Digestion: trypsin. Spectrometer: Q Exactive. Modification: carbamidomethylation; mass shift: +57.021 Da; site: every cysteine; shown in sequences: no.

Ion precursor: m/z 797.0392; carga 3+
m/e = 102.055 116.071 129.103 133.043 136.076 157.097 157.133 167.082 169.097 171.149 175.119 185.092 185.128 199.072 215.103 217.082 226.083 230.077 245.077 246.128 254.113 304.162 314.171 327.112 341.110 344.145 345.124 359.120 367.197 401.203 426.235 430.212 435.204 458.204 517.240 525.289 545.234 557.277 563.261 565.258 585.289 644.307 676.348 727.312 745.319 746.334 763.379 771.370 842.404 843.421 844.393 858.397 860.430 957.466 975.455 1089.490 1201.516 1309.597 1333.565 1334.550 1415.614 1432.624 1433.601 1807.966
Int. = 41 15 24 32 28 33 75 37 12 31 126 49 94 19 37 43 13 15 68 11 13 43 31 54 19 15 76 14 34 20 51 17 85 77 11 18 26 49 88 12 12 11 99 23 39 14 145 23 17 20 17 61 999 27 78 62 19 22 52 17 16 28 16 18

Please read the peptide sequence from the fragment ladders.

The precursor ion at m/z 797.0392 carries charge 3+, so its neutral mass is 2388.096 Da.

Here is the y series, read from the C-terminus and starting from water plus a proton (19.018):
y1 175.119: +156.101 = R
y2 304.162: +129.043 = E
y3 435.204: +131.042 = M
y4 563.261: +128.057 = Q
y5 676.348: +113.087 = L/I
y6 763.379: +87.031 = S
y7 860.430: +97.051 = P
y8 975.455: +115.025 = D
y9 1089.490: +114.035 = N
y11 1333.565: +244.075 = a gap (could be D + E, or M(+15.99) + P, in either order)
y12 1432.624: +99.059 = V
The gap from the last y ion to the whole peptide (MH+) is 956.48, which corresponds to residues not identified by this step

b ladder, read from the N-terminal end, beginning with a proton (1.007):
b2 185.128: +184.121 = a gap (could be A + L/I, in either order)
b3 314.171: +129.043 = E
b4 401.203: +87.032 = S
b6 585.289: +184.086 = a gap (could be P + S, in either order)
b7 745.319: +160.030 = C(+57.02)
b8 858.397: +113.078 = L/I
b9 957.466: +99.069 = V

That gives (184.121 Da)ES(184.086 Da)CLVV(244.075 Da)NDPSLQMER; these steps do not settle the rest. L = Leu or Ile.

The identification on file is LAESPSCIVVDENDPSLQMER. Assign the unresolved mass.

LA weighs 184.121, for the gap of 184.121.
PS weighs 184.085, for the gap of 184.086.
DE weighs 244.070, for the gap of 244.075.
Its calculated mass is 2388.094 Da, and the precursor gives 2388.096.

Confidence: 99%
Peak annotations:
175.12 y1
304.16 y2
435.20 y3
563.26 y4
676.35 y5
763.38 y6
860.43 y7
975.46 y8
1089.49 y9
1333.57 y11
1432.62 y12
185.13 b2
314.17 b3
401.20 b4
585.29 b6
745.32 b7
858.40 b8
957.47 b9
1201.52 y10-NH3
1415.61 y12-NH3
727.31 b7-H2O
157.13 a2
157.10 int(SP-CO)
167.08 int(SP-H2O)
185.09 int(SP)
199.07 int(ES-H2O)
215.10 int(VD)
217.08 int(ES)
230.08 int(ND)
245.08 int(DE)
327.11 int(PSC-H2O)
341.11 int(DEN-H2O)
344.15 int(VDE)
345.12 int(PSC)
359.12 int(DEN)
426.24 int(PSLQ)
458.20 int(PSCI)
557.28 int(PSCIV)
102.06 immonium E
133.04 immonium C(cam)